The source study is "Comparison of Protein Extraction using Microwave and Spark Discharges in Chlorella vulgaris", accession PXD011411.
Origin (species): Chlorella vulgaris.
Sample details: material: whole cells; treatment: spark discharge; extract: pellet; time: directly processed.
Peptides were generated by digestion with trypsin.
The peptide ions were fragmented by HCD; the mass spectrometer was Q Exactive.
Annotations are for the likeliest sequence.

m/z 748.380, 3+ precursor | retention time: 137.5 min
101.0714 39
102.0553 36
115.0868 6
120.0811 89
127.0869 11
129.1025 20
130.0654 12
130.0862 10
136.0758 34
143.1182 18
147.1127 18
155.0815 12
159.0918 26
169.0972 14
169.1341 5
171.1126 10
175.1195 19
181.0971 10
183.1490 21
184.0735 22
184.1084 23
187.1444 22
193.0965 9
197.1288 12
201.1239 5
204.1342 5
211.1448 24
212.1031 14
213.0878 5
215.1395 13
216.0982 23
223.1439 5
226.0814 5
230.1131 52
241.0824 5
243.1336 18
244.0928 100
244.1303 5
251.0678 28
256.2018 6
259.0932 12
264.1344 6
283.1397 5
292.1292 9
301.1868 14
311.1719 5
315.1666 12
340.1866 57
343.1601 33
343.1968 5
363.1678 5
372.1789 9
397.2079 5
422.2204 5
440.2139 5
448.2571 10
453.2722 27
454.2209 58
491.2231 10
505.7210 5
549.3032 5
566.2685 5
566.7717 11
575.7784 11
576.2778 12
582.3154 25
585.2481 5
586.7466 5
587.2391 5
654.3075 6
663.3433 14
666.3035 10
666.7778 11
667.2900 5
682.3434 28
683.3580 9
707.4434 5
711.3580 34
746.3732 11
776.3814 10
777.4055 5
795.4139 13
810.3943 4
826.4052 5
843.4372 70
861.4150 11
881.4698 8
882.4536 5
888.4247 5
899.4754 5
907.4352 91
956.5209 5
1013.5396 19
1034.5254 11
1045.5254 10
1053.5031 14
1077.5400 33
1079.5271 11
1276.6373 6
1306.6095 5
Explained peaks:
244.0928,b2+
907.4352,y8+
120.0811,imm. F
843.4372,y8-CH4SO+
454.2209,y8++
340.1866,PLE internal
101.0714,a1+
102.0553,imm. E
711.3580,PLELEE internal
343.1601,b3+
1077.5400,y10+
682.3434,b6+
453.2722,PLEL internal
582.3154,PLELE internal
216.0982,a2+
129.1025,y1-H2O+
1013.5396,y10-CH4SO+
147.1127,y1+
1053.5031,b9+
301.1868,y3+
663.3433,y6+
315.1666,a3+
448.2571,y4+
130.0862,y1-NH3+
372.1789,ELE internal
363.1678,NTF internal
549.3032,y5+
226.0814,b2-H2O+
422.2204,y8-CH4SO++
956.5209,y9-CH4SO+
440.2139,b4+
Rank 1: [Carbamidomethyl]-ADVPLELEEIGLPM[Oxidation]NTFGPK [65%]; else AD[Carbamidomethyl]VPLELEEIGLPM[Oxidation]NTFGPK [5%]
Positional isomers that this scan does not fully resolve.
Measured neutral mass: 2242.118 Da